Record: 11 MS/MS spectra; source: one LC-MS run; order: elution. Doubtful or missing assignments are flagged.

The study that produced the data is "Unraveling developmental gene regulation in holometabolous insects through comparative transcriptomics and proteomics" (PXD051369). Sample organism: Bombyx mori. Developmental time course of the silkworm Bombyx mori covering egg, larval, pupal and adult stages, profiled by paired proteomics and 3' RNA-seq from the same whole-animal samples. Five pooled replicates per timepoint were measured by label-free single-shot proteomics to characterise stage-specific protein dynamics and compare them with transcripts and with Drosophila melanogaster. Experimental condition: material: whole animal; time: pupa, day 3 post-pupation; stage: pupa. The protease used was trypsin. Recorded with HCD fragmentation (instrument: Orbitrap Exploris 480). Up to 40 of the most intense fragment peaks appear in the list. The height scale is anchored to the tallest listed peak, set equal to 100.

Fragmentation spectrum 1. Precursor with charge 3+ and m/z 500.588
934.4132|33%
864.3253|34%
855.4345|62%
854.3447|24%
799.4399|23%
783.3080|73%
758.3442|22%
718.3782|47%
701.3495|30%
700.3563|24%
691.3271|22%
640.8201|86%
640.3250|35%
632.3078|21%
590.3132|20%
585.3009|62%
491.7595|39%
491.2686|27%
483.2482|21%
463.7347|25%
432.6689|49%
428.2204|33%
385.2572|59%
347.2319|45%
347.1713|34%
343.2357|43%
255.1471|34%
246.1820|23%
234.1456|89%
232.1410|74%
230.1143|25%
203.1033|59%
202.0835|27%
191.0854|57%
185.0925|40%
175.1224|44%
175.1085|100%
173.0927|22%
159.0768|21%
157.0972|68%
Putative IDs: {"TTQSNLHQQDLSK": "99%"}
Elemental formula: C61H102N20O24
Calculated mass: 1498.7376 Da
Intensity explained: 45%
Neutral mass: 1498.742 Da
Order not fixed by the main ion series: S4-L6, Q9-D10, S12-K13
Matched peaks: 175.11 is a2 | 185.09 is b2-H2O | 202.08 is internal-SN | 203.10 is b2 | 230.11 is internal-TQ | 234.15 is y2 | 347.23 is y3 | 428.22 is y7++ | 585.30 is y10++ | 590.31 is y5 | 640.33 is y11-H2O++ | 640.82 is y11-NH3++ | 701.35 is y6-NH3 | 718.38 is y6 | 855.43 is y7

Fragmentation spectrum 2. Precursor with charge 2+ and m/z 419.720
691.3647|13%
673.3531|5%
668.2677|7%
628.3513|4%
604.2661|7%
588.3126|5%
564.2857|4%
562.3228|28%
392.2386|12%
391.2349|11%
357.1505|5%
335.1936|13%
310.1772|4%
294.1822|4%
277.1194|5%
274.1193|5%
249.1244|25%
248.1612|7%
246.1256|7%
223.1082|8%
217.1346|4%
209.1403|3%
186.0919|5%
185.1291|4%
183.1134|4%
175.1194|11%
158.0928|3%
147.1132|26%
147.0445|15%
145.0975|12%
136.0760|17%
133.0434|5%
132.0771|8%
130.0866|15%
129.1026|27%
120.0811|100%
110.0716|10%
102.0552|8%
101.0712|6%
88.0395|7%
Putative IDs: {"FEGGISTK": "95%"}
Elemental formula: C37H59N9O13
Calculated mass: 837.4232 Da
Intensity explained: 58%
Taxon: Bombyx mori
Neutral mass: 837.425 Da
Order not fixed by the main ion series: G3-I5
Matched peaks: 102.06 is E immonium | 120.08 is F immonium | 129.10 is y1-H2O | 130.09 is y1-NH3 | 147.11 is y1 | 248.16 is y2 | 249.12 is a2 | 277.12 is b2 | 335.19 is y3 | 562.32 is y6 | 673.35 is y7-H2O | 691.36 is y7

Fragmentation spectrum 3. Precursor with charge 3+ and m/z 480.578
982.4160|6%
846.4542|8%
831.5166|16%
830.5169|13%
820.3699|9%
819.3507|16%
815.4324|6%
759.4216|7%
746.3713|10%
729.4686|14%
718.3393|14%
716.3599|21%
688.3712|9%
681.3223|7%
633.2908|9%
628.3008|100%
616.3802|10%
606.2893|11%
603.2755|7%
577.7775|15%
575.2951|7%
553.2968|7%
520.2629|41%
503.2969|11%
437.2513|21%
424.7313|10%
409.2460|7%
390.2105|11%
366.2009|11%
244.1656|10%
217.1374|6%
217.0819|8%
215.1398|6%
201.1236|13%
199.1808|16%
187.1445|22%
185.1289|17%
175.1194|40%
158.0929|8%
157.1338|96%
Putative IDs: {"AITDTTREDYVR": "99%"}
Elemental formula: C60H98N18O23
Calculated mass: 1438.7052 Da
Intensity explained: 57%
Neutral mass: 1438.712 Da
Order not fixed by the main ion series: A1-I2, T5-R7, E8-D9, Y10-V11
Matched peaks: 157.13 is a2 | 158.09 is y1-NH3 | 175.12 is y1 | 185.13 is b2 | 187.14 is internal-IT-CO | 215.14 is internal-IT | 217.08 is internal-TD | 437.25 is y3 | 520.26 is y8++ | 577.78 is y9++ | 628.30 is y10++ | 681.32 is y5
Likely co-fragmented peptide: KTLLIGASR, charge 2, m/z 479.81; its peaks: 390.21 is y4 | 503.30 is y5 | 616.38 is y6 | 729.47 is y7 | 830.52 is y8

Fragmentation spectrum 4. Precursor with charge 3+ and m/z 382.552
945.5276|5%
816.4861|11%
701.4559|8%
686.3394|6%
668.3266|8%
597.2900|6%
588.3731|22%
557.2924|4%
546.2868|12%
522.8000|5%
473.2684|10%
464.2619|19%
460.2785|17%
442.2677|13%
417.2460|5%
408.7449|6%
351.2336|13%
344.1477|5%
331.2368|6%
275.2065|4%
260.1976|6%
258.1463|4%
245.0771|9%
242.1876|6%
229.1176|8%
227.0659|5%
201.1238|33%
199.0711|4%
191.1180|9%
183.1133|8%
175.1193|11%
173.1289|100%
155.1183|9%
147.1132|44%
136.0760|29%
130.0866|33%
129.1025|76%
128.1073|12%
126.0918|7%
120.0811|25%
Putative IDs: {"TVEDIKEAIK": "99%"}
Elemental formula: C50H88N12O18
Calculated mass: 1144.6340 Da
Intensity explained: 76%
Taxon: Bombyx mori
Neutral mass: 1144.634 Da
Order not fixed by the main ion series: none
Matched peaks: 129.10 is y1-H2O | 130.09 is y1-NH3 | 147.11 is y1 | 173.13 is a2 | 183.11 is b2-H2O | 201.12 is b2 | 227.07 is internal-ED-H2O | 229.12 is internal-VE | 242.19 is y2-H2O | 245.08 is internal-ED | 258.15 is internal-KE | 260.20 is y2 | 331.24 is y3 | 344.15 is internal-VED | 351.23 is y6++ | 408.74 is y7++ | 442.27 is y4-H2O | 460.28 is y4 | 464.26 is y8-H2O++ | 473.27 is y8++ | 522.80 is y9++ | 588.37 is y5 | 701.46 is y6 | 816.49 is y7 | 945.53 is y8

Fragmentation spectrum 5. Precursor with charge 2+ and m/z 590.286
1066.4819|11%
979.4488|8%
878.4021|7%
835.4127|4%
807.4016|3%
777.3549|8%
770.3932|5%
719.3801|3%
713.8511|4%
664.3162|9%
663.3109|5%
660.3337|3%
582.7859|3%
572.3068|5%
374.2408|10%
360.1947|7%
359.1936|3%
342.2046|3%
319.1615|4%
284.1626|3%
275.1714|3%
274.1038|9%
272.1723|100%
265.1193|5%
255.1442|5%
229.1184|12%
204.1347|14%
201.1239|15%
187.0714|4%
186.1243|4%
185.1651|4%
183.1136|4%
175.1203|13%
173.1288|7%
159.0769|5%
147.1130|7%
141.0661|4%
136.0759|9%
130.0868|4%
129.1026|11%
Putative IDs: {"ISTTNFEDPR": "99%"}
Elemental formula: C50H78N14O19
Calculated mass: 1178.5568 Da
Intensity explained: 53%
Neutral mass: 1178.557 Da
Order not fixed by the main ion series: F6-D8
Matched peaks: 173.13 is a2 | 175.12 is y1 | 183.11 is b2-H2O | 201.12 is b2 | 255.14 is y2-NH3 | 272.17 is y2 | 284.16 is b3-H2O | 663.31 is y5 | 777.35 is y6 | 878.40 is y7 | 979.45 is y8 | 1066.48 is y9

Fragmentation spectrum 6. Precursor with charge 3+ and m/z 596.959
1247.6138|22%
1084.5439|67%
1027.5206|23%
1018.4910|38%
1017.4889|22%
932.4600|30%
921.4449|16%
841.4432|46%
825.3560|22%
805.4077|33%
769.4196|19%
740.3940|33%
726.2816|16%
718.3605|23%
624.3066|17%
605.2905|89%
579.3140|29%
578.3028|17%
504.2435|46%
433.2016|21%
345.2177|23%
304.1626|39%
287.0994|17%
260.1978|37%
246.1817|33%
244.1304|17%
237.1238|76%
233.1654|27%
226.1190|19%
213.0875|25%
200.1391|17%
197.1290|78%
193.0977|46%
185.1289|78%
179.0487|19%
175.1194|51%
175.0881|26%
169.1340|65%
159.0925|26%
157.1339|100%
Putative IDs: {"IAADGNYGWTHDEVLK": "90%"}
Elemental formula: C80H117N21O26
Calculated mass: 1787.8479 Da
Intensity explained: 32%
Taxon: Bombyx mori
Neutral mass: 1787.855 Da
Order not fixed by the main ion series: I1-A2, A3-N6, H11-V14, L15-K16
Matched peaks: 157.13 is a2 | 159.09 is W immonium | 185.13 is b2 | 260.20 is y2 | 287.10 is internal-DGN | 624.31 is y10++ | 740.39 is y6 | 841.44 is y7 | 1027.52 is y8 | 1084.54 is y9 | 1247.61 is y10

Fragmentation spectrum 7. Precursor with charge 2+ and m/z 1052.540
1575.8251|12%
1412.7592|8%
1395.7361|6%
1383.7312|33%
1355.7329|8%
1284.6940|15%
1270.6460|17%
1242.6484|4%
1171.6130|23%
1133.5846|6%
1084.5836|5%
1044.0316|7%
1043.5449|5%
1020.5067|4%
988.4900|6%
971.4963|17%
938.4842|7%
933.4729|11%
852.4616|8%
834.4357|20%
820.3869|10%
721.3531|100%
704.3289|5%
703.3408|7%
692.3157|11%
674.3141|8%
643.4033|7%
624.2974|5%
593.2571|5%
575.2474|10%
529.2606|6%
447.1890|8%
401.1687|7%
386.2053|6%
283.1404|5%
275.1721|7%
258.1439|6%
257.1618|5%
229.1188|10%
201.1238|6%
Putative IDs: {"VEGDKYQISIHLPGYEQK": "99%"}
Elemental formula: C95H146N24O30
Calculated mass: 2103.0637 Da
Intensity explained: 92%
Taxon: Bombyx mori
Neutral mass: 2103.065 Da
Order not fixed by the main ion series: V1-E2, G3-D4, G14-E16, Q17-K18
Matched peaks: 201.12 is a2 | 229.12 is b2 | 257.16 is y2-H2O | 258.14 is a3 | 275.17 is y2 | 386.21 is y3-H2O | 401.17 is b4 | 447.19 is internal-PGYE | 529.26 is b5 | 575.25 is internal-PGYEQ | 624.30 is y5 | 674.31 is b6-H2O | 703.34 is y6-H2O | 704.33 is y6-NH3 | 721.35 is y6 | 820.39 is b7 | 834.44 is y7 | 852.46 is y14++ | 933.47 is b8 | 938.48 is y16++ | 971.50 is y8 | 1020.51 is b9 | 1043.54 is p-H2O++ | 1044.03 is p-NH3++ | 1084.58 is y9 | 1133.58 is b10 | 1171.61 is y10 | 1242.65 is a11 | 1270.65 is b11 | 1284.69 is y11 | 1355.73 is a12 | 1383.73 is b12 | 1395.74 is y12-NH3 | 1412.76 is y12 | 1575.83 is y13

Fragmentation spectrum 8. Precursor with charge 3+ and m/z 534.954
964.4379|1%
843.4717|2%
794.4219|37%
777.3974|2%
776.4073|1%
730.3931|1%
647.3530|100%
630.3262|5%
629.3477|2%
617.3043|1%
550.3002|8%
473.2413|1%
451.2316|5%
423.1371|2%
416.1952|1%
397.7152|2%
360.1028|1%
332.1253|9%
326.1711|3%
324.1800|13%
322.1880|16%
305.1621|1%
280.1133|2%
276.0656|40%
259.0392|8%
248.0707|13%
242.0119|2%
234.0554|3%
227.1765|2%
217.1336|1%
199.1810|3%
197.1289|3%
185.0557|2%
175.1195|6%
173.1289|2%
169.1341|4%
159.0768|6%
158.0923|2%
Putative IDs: {"LSSLVASAALSFHDGK": "60%", "none of these": "40%"}
Neutral mass: 1601.840 Da
Matched peaks: 173.13 is a2 | 473.24 is y9++
Likely co-fragmented peptide: DC(+57.02)FPVEFR, charge 2, m/z 535.24; its peaks: 175.12 is y1 | 276.07 is b2 | 322.19 is y2 | 451.23 is y3 | 550.30 is y4 | 647.35 is y5 | 794.42 is y6

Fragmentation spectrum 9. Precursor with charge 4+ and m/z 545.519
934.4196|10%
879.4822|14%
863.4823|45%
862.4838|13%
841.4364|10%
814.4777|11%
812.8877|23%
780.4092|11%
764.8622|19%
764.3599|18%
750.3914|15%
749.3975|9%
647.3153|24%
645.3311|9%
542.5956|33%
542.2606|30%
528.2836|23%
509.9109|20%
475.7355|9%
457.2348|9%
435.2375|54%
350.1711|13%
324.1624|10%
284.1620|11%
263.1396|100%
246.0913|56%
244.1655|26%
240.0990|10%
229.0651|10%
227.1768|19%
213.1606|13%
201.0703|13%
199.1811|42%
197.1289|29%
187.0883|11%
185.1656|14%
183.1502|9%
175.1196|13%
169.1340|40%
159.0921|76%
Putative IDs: {"MNLPVPPGFYHAAHPDPYR": "90%"}
Elemental formula: C102H143N27O25S
Calculated mass: 2178.0469 Da
Intensity explained: 36%
Taxon: Bombyx mori
Neutral mass: 2178.047 Da
Order not fixed by the main ion series: M1-N2, L3-V5, G8-H14, P15-D16, P17-Y18
Matched peaks: 175.12 is y1 | 229.07 is b2-NH3 | 246.09 is b2 | 324.16 is y5++ | 435.24 is y3 | 509.91 is y13+++ | 542.26 is y14+++ | 542.60 is y14+++ iso1 | 645.33 is y17+++ | 647.32 is y5 | 749.40 is b7 | 764.36 is y13++ | 764.86 is y13++ iso1 | 812.89 is y14++

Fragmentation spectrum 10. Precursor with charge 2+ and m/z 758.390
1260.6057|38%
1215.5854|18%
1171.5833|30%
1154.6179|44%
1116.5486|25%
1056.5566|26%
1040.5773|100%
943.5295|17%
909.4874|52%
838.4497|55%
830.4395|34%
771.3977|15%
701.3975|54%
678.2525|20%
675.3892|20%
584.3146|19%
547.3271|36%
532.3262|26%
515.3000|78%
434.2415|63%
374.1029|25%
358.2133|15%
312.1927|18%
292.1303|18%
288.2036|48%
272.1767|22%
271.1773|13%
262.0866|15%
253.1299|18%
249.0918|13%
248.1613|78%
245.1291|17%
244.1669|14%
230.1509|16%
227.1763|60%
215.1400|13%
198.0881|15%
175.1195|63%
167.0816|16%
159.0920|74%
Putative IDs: {"ITM(+15.99)NPLEGIQDLR": "90%"}
Elemental formula: C64H110N18O22S
Calculated mass: 1514.7763 Da
Intensity explained: 29%
Taxon: Bombyx mori
Neutral mass: 1514.765 Da
Order not fixed by the main ion series: I1-T2, G8-D11
Matched peaks: 175.12 is y1 | 215.14 is b2 | 271.18 is y2-NH3 | 288.20 is y2 | 701.40 is y6 | 830.44 is y7 | 943.53 is y8 | 1040.58 is y9 | 1154.62 is y10

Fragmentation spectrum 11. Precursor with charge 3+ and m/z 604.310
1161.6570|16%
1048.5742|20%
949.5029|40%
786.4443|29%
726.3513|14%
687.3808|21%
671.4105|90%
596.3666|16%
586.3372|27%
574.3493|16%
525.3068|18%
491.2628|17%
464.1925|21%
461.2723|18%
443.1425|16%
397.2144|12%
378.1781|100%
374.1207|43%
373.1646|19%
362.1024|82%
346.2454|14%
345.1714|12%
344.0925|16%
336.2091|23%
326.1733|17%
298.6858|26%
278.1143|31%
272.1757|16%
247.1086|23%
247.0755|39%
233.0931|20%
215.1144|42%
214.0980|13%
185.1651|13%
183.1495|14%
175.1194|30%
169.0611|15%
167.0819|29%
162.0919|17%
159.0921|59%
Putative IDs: {"YNWWLVYDPLDAKK": "99%"}
Elemental formula: C89H123N19O22
Calculated mass: 1809.9090 Da
Intensity explained: 36%
Taxon: Bombyx mori
Neutral mass: 1809.908 Da
Order not fixed by the main ion series: Y1-N2, P9-L10, A12-K14
Matched peaks: 159.09 is W immonium | 278.11 is b2 | 326.17 is internal-DPL | 336.21 is y6++ | 346.25 is y3 | 461.27 is y4 | 464.19 is b3 | 525.31 is internal-PLDAK | 671.41 is y6 | 786.44 is y7 | 949.50 is y8 | 1048.57 is y9 | 1161.66 is y10